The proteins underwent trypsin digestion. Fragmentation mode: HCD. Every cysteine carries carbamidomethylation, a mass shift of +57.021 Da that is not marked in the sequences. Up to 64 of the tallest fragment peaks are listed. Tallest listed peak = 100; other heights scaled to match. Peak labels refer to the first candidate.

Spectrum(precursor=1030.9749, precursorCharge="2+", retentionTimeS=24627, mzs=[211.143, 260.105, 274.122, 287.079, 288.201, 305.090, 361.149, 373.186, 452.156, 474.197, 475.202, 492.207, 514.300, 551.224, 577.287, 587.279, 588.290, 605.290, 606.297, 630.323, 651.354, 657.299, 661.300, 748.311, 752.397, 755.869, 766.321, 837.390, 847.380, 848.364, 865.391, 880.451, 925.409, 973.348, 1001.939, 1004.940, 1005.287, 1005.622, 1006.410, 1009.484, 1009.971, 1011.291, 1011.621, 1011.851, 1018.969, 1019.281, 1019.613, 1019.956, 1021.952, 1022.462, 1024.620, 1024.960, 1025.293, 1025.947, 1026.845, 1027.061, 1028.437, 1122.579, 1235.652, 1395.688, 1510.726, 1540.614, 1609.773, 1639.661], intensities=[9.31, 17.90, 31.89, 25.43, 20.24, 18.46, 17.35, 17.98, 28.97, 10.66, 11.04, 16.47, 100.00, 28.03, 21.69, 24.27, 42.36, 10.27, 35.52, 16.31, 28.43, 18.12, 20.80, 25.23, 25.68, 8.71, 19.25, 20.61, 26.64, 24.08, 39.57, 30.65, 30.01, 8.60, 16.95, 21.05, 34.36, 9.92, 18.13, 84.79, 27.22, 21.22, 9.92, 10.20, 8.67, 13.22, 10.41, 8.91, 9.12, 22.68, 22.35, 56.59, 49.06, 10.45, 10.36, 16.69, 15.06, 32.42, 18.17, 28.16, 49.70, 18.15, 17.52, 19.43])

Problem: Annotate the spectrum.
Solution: 288.201 = y(2) | 514.300 = y(4) | 651.354 = y(5) | 752.397 = y(6) | 880.451 = y(7) | 1009.484 = y(8) | 1122.579 = y(9) | 1235.652 = y(10) | 1395.688 = y(11) | 1510.726 = y(12) | 755.869 = y(12)++ | 1609.773 = y(13) | 305.090 = b(2) | 452.156 = b(3) | 551.224 = b(4) | 287.079 = b(2)-H2O | 1021.952 = p-H2O++ | 1022.462 = p-NH3++

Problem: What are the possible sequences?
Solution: (+43.01)-TCFVDCLIEQTHPEIR
Assignment confidence: 99%

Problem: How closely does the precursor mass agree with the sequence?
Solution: Using the theoretical m/z of 1030.9800, one obtains an error of -5.0 ppm.